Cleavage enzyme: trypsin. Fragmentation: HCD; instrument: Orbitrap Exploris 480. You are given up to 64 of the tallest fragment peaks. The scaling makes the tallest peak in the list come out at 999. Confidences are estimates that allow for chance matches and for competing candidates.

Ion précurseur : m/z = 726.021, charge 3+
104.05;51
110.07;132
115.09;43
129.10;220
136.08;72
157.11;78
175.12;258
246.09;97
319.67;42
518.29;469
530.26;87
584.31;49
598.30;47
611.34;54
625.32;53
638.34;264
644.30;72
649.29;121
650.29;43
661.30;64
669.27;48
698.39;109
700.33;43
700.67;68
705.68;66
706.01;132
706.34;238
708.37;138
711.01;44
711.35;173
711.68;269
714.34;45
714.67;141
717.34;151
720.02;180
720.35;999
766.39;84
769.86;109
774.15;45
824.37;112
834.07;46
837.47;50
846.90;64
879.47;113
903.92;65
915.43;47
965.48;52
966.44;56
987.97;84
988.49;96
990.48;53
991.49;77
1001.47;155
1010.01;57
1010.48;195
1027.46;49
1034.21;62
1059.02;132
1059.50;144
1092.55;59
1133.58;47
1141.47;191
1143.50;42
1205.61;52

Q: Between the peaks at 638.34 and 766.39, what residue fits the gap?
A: Observed 128.05, residue mass 128.06, matched to glutamine (Q).

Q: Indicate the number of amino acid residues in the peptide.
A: 20 residues long.

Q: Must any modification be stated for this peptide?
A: No modifications to list.

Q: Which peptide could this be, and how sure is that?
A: RGGVCSTYMADRLQPGHTAR (very high)

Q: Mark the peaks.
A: [(104.05, "immonium M"), (110.07, "immonium H"), (136.08, "immonium Y"), (157.11, "y1-H2O"), (175.12, "y1"), (319.67, "y6^2"), (518.29, "y9^2"), (638.34, "y6"), (649.29, "b12^2"), (661.30, "b7"), (720.02, "p-H2O^3"), (720.35, "p-NH3^3"), (766.39, "y7"), (769.86, "b14^2"), (824.37, "b8"), (846.90, "b16^2"), (879.47, "y8"), (903.92, "y16^2"), (915.43, "b17^2"), (1001.47, "b19^2"), (1010.48, "y19^2"), (1133.58, "y10-NH3"), (1141.47, "b11")]

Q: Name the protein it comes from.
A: assimilatory sulfite reductase (NADPH) (Amuc_0631, B2UPJ1), residues 195 to 214.

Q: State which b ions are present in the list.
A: b7, b8, b11, b12, b14, b16, b17 and b19.

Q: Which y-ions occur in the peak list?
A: y1, y6, y7, y8, y9, y16 and y19.

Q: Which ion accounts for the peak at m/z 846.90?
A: The peak at m/z 846.90 is the ion b16^2, which here means the first 16 residues (RGGVCSTYMADRLQPG), charge 2+.